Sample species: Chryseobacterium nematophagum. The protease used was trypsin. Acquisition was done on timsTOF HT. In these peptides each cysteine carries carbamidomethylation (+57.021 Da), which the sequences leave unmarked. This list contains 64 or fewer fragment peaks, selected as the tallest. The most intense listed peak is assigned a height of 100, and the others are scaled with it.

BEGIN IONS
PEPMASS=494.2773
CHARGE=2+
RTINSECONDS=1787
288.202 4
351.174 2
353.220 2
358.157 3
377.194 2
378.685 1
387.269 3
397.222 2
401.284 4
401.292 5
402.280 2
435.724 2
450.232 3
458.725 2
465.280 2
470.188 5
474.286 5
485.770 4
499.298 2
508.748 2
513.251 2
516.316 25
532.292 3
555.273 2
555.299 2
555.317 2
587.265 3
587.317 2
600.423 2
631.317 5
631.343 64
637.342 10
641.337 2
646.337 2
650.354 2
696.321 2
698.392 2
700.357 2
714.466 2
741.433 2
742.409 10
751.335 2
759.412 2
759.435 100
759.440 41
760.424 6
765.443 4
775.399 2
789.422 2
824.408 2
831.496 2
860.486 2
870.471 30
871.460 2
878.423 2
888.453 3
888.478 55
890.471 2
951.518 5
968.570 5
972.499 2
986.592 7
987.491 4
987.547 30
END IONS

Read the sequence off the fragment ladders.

The precursor's neutral mass is 986.540 Da, given m/z 494.2773 and charge 2+.

y ions in order from the C-terminus, measured from water plus a proton (19.018):
y2 288.202: +269.184 = tentatively L/I + R, order unknown
y3 401.284: +113.082 = L/I
y4 516.316: +115.032 = D
y5 631.343: +115.027 = D
y6 759.435: +128.092 = K
y7 888.478: +129.043 = E
Remainder from the last y ion to MH+: 99.07 = V

In the b series, reading runs from the N-terminus and begins at a proton (1.007):
b(n) 587.265: +586.258 = a stretch of undetermined residues
b(n) 700.357: +113.092 = L/I
Beyond the last b ion, up to the whole peptide (MH+, less water): 269.18 = tentatively L/I + R, order unknown

Result: VEKDDL(269.184 Da), incomplete where a mass is shown. L stands for leucine or isoleucine, which have the same mass.

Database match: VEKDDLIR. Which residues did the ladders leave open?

IR weighs 269.185, for the gap of 269.184.
The whole peptide comes to 986.540 Da, against 986.540 measured.

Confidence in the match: 99%
Ion assignments:
- y6+, 759.435
- y5+, 631.343
- y7+, 888.478
- y7-H2O+, 870.471
- p+, 987.547
- y4+, 516.316
- y6-NH3+, 742.409
- y3+, 401.284
- y2+, 288.202
- p-NH3++, 485.770
- b5+, 587.265
- y6-H2O+, 741.433
- b6+, 700.357
- y7-NH3+, 871.460